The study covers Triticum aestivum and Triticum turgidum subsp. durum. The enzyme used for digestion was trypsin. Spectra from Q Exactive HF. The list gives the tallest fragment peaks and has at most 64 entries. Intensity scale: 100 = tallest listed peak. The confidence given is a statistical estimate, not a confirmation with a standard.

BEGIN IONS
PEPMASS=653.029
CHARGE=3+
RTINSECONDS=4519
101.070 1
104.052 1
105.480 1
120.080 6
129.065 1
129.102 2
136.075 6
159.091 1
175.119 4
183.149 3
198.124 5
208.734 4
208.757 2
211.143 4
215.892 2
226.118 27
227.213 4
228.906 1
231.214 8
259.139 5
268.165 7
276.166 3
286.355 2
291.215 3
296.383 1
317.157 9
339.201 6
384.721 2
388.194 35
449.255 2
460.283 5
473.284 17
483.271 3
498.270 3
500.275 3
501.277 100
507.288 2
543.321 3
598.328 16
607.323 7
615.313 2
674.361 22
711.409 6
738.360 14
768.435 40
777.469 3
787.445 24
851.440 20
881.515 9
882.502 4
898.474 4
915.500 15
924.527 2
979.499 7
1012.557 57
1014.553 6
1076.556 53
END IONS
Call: [iTRAQ4plex]-GDALPLGLPQIMM[Oxidation]ALTR (prob. 98%)
Elemental formula: C83[13C]3H149N22[15N]O24S2; Backbone bonds with an ion: 14 of 16; Precursor neutral mass: 1956.065 Da
Annotated peaks: 101.070 is immonium Q | 104.052 is immonium M | 175.119 is y1 | 183.149 is int. LP-CO | 198.124 is int. PQ-CO | 211.143 is int. LP | 226.118 is int. PQ | 259.139 is y2-NH3 | 268.165 is int. PLG | 276.166 is y2 | 317.157 is b2 | 339.201 is int. LPQ | 388.194 is b3 | 460.283 is y4 | 473.284 is a4 | 483.271 is b4-H2O | 501.277 is b4 | 543.321 is y5-CH4SO | 598.328 is b5 | 607.323 is y5 | 615.313 is y11-NH3++ | 674.361 is y6-CH4SO | 711.409 is b6 | 738.360 is y6 | 768.435 is b7 | 787.445 is y7-CH4SO | 851.440 is y7 | 881.515 is b8 | 915.500 is y8-CH4SO | 979.499 is y8 | 1012.557 is y9-CH4SO | 1076.556 is y9